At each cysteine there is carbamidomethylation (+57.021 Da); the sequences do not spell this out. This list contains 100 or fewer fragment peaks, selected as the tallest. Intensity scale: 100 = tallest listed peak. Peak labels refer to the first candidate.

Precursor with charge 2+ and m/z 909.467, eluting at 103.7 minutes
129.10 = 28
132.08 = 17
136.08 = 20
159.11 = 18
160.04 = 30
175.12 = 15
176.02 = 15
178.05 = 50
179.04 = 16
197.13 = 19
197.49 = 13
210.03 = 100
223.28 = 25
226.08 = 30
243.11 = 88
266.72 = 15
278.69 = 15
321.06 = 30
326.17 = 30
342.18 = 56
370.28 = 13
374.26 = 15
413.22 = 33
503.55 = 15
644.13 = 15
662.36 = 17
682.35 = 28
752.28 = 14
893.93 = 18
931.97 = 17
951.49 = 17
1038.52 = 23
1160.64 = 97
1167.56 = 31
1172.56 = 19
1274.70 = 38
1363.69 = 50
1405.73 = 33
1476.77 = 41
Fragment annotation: 175.12: y1, 226.08: b2-NH3, 243.11: b2, 342.18: b3, 374.26: y3, 413.22: b4, 1160.64: y10, 1274.70: y11, 1405.73: y12, 1476.77: y13
Proposed peptide: NQVAMNPINTVFDAKR
Estimated probability: 0.90
Other contenders: none close
Modifications: none
Share of listed intensity explained: 38%
Bond coverage: 7 of 15
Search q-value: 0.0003
Source protein: Heat shock 70 kDa protein 3 (HSP70-3, O65719)
Location: 60-75
Species: Arabidopsis thaliana
Neutral mass: 1816.919 Da
Residues whose order the peaks leave open: N1-Q2, P7-D13, A14-K15

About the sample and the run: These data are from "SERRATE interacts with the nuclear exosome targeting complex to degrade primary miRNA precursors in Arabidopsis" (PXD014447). organism=Arabidopsis thaliana. Digestion: trypsin. Analysis was carried out on Q Exactive.